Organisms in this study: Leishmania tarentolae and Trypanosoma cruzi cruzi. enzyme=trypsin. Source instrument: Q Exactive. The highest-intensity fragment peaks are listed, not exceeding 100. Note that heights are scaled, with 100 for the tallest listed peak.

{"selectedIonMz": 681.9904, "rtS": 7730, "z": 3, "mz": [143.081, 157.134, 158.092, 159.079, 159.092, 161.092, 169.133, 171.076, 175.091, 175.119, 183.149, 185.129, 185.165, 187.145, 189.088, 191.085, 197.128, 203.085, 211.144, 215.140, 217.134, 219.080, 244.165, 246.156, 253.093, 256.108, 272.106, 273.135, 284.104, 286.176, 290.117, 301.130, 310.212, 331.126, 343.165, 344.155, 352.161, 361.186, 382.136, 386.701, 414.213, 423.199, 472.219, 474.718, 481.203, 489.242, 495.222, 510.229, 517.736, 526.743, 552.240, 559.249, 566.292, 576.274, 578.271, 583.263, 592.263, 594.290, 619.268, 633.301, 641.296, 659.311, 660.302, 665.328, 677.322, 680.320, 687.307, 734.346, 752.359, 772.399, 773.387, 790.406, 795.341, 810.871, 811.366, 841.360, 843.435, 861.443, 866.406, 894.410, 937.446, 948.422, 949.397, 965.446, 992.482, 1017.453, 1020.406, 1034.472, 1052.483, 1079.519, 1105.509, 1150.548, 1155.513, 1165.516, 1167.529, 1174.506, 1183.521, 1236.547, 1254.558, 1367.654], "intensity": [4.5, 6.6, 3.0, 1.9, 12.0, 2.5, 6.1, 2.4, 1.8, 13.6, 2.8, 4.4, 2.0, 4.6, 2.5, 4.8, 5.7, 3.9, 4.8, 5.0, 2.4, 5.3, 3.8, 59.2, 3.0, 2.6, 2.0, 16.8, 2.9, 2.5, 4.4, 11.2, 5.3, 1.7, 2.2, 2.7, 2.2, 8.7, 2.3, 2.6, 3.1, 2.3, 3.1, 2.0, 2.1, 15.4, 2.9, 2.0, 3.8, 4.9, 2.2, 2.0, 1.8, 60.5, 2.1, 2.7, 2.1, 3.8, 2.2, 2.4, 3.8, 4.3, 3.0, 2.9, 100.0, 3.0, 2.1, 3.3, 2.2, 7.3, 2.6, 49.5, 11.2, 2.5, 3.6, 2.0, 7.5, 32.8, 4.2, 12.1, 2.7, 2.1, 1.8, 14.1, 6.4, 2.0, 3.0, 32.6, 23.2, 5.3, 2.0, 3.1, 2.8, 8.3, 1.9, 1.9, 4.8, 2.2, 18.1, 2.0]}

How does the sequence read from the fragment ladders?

Taking the precursor at m/z 681.9904 with its charge of 3+, we get a neutral mass of 2042.949 Da.

Take water plus a proton (19.018) as the start and read the y series from the C-terminus:
y1 175.119: +156.101 = R
y2 246.156: +71.037 = A
y3 361.186: +115.030 = D
y4 489.242: +128.056 = Q
y5 576.274: +87.032 = S
y6 677.322: +101.048 = T
y7 790.406: +113.084 = L/I
y8 861.443: +71.037 = A
y9 992.482: +131.039 = M
y10 1079.519: +87.037 = S
y11 1150.548: +71.029 = A
MH+ - last y ion: 893.41 = a gap, left open

b series | from N-terminus | start H+ (1.007):
b2 301.130: +300.123 = a gap consistent with H + Y, or N + W
b3 414.213: +113.083 = L/I
b5 680.320: +266.107 = a gap consistent with E + H
b6 795.341: +115.021 = D
b7 894.410: +99.069 = V
b8 965.446: +71.036 = A
b9 1052.483: +87.037 = S
b10 1183.521: +131.038 = M
b11 1254.558: +71.037 = A
b12 1367.654: +113.096 = L/I

Putting the steps together: [300.123]L[266.107]DVASMALTSQDAR. This is not a full sequence. Read L as L or I.

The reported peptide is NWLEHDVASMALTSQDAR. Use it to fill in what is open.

- NW: calculated 300.122, observed 300.123
- EH: calculated 266.102, observed 266.107
Its calculated mass is 2042.948 Da, and the precursor gives 2042.949.

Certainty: 99%
Annotation: y1 = 175.119 | y2 = 246.156 | y3 = 361.186 | y4 = 489.242 | y5 = 576.274 | y6 = 677.322 | y7 = 790.406 | y8 = 861.443 | y9 = 992.482 | y10 = 1079.519 | y11 = 1150.548 | b2 = 301.130 | b3 = 414.213 | b5 = 680.320 | b6 = 795.341 | b7 = 894.410 | b8 = 965.446 | b9 = 1052.483 | b9²⁺ = 526.743 | b10 = 1183.521 | b10²⁺ = 592.263 | b11 = 1254.558 | b12 = 1367.654 | y1-NH3 = 158.092 | y3-NH3 = 344.155 | y4-NH3 = 472.219 | y5-NH3 = 559.249 | y6-H2O = 659.311 | y7-H2O = 772.399 | y7-H2O²⁺ = 386.701 | y8-H2O = 843.435 | b2-NH3 = 284.104 | b8-NH3 = 948.422 | b8-NH3²⁺ = 474.718 | b9-H2O = 1034.472 | b9-H2O²⁺ = 517.736 | b10-H2O = 1165.516 | b10-H2O²⁺ = 583.263 | b11-H2O = 1236.547 | b11-NH3²⁺ = 619.268 | a2 = 273.135 | int. AL-CO = 157.134 | int. TS-CO = 161.092 | int. TS-H2O = 171.076 | int. MA-CO = 175.091 | int. AL = 185.129 | int. LT-CO = 187.145 | int. TS = 189.088 | int. SM-CO = 191.085 | int. LT-H2O = 197.128 | int. MA = 203.085 | int. LT = 215.140 | int. SM = 219.080 | int. HD = 253.093 | int. ASM-H2O = 272.106 | int. ALT = 286.176 | int. ASM = 290.117 | int. SQD = 331.126 | int. HDV = 352.161 | int. EHD = 382.136 | int. HDVA = 423.199 | int. EHDV = 481.203 | int. LEHD = 495.222 | W immonium = 159.092